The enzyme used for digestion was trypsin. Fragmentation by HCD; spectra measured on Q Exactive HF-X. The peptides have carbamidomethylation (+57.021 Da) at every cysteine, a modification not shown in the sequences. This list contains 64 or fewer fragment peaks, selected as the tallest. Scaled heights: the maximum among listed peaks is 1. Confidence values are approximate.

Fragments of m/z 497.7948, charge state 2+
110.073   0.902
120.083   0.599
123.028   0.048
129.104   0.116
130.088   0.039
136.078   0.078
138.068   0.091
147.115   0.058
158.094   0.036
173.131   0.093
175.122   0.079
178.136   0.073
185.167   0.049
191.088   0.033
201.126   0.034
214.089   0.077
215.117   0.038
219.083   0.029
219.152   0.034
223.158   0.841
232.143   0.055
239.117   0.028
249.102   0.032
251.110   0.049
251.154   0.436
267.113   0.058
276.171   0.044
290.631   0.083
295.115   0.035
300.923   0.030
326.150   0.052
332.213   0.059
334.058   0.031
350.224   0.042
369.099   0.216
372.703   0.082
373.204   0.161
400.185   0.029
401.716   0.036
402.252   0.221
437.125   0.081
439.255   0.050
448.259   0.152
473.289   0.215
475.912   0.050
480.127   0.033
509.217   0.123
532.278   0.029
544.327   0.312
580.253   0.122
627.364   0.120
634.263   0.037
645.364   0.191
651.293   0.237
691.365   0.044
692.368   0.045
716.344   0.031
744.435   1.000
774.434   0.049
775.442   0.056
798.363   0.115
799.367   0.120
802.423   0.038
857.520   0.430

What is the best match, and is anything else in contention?
  HIVIREEV (99%)

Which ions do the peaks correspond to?
532.278 -> y4, 645.364 -> y5, 744.435 -> y6, 857.520 -> y7, 251.154 -> b2, 350.224 -> b3, 439.255 -> b7^2+, 332.213 -> b3-H2O, 223.158 -> a2, 110.073 -> immonium H
Looks chimeric with: HEQNAAFM[Oxidation]AAGIGR [z=3] - 175.122 -> y1, 232.143 -> y2, 267.113 -> b2, 402.252 -> y4, 473.289 -> y5, 509.217 -> b4, 544.327 -> y6, 580.253 -> b5, 651.293 -> b6, 691.365 -> y7, 798.363 -> b7